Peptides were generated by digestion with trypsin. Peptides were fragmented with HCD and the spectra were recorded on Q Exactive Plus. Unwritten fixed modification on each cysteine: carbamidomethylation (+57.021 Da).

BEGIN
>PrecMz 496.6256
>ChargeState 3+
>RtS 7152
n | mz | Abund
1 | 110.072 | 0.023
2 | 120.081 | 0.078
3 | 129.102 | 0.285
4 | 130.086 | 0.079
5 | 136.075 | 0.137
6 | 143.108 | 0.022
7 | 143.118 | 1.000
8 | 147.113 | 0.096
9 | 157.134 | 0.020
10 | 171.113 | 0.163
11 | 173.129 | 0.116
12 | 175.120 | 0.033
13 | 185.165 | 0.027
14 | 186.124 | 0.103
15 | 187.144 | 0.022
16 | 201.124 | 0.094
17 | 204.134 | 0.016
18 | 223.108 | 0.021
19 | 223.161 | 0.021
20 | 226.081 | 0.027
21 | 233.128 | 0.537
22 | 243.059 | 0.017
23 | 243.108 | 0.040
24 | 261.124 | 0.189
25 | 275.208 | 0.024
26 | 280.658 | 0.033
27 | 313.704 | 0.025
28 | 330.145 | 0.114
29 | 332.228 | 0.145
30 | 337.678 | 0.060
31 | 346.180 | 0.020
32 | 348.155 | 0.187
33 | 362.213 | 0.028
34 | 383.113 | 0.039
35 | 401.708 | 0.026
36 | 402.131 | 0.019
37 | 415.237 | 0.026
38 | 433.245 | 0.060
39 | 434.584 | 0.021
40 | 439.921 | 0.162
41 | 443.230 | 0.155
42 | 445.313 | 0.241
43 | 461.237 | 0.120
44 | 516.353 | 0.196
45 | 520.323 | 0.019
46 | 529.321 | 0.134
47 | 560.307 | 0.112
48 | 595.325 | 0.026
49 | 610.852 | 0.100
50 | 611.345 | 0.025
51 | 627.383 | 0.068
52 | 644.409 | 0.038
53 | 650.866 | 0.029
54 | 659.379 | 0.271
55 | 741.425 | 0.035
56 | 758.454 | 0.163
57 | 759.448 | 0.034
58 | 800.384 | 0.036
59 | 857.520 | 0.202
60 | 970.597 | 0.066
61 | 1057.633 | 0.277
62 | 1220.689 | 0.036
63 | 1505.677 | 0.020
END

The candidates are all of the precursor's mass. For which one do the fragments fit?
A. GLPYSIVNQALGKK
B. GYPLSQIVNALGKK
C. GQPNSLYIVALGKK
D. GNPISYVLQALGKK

A
b and y ions with a match: 16 for A, 9 for B, 6 for C and 7 for D.

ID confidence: almost certain
Fragment matches: a_2 143.12; internal PY-CO 233.13; y_1-H2O 129.10; y_10 1057.63; y_12++ 659.38; y_4 445.31; y_8 857.52; y_5 516.35; internal PY 261.12; internal PYS 348.16; b_2 171.11; y_7 758.45; y_12+++ 439.92; y_3 332.23; imm(Y) 136.08; y_10++ 529.32; internal LPYS 461.24; internal SI-CO 173.13; internal PYS-H2O 330.15; internal PYSIV 560.31; internal GK 186.12; y_11++ 610.85; y_1 147.11; internal SI 201.12; y_1-NH3 130.09; y_6-NH3 627.38; y_9 970.60; internal NQ 243.11; y_6 644.41; y_11 1220.69; y_7-NH3 741.43; y_12-NH3++ 650.87; y_2 275.21; y_4++ 223.16; y_10-H2O++ 520.32